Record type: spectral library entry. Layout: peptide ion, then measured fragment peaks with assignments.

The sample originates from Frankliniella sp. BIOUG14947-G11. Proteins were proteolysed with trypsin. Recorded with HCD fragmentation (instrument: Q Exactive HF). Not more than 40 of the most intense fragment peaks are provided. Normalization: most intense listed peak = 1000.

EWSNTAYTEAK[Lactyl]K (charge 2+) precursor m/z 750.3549
811.418 <1000> (y6)
648.356 <862> (y5)
882.453 <792> (y7)
288.134 <760> (a2)
298.118 <677> (b2-H2O)
1184.579 <667> (y10)
130.065 <565>
347.228 <471> (y2)
983.500 <470> (y8)
582.230 <416>
157.061 <410>
300.998 <349>
147.113 <343> (y1)
1097.543 <330> (y9)
270.123 <311>
418.266 <309> (y3)
316.129 <276> (b2)
600.239 <233> (b5-H2O)
653.266 <226>
129.102 <215> (y1-H2O)
110.072 <206>
547.306 <206> (y4)
216.098 <200> (internal NT)
156.102 <191>
202.082 <190> (internal SN)
285.119 <174>
1167.558 <164> (y10-NH3)
385.150 <143> (b3-H2O)
1082.874 <139>
935.549 <138>
225.101 <132>
612.800 <127>
213.628 <124>
117.489 <122>
237.741 <120>
159.091 <118> (imm W)
303.684 <117>
130.086 <117> (y1-NH3)
125.390 <112>
195.731 <112>
Chance of being right: 0.90

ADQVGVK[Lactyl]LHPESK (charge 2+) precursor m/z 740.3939
1066.586 <1000> (y9)
315.129 <706> (b3)
460.240 <598> (y4)
910.501 <351> (y7)
1165.657 <281> (y10)
710.379 <220> (y6)
234.145 <206> (y2)
1009.562 <204> (y8)
301.003 <202>
597.299 <191> (y5)
1020.543 <179> (b9)
638.847 <164> (y11-NH3++)
583.333 <134> (y10++)
187.071 <111> (b2)
607.355 <91>
213.094 <89>
204.098 <75>
1109.523 <75>
638.355 <72> (y11-H2O++)
339.165 <67>
647.350 <67>
129.102 <65> (y1-H2O)
314.205 <63> (internal K[Lactyl]L)
414.198 <62> (b4)
112.681 <61>
124.362 <61>
801.329 <61>
1078.946 <60>
159.172 <60>
189.891 <59>
1290.994 <57>
511.628 <57>
277.865 <55>
571.001 <53>
230.530 <53>
212.783 <53>
111.284 <53>
Chance of being right: 0.90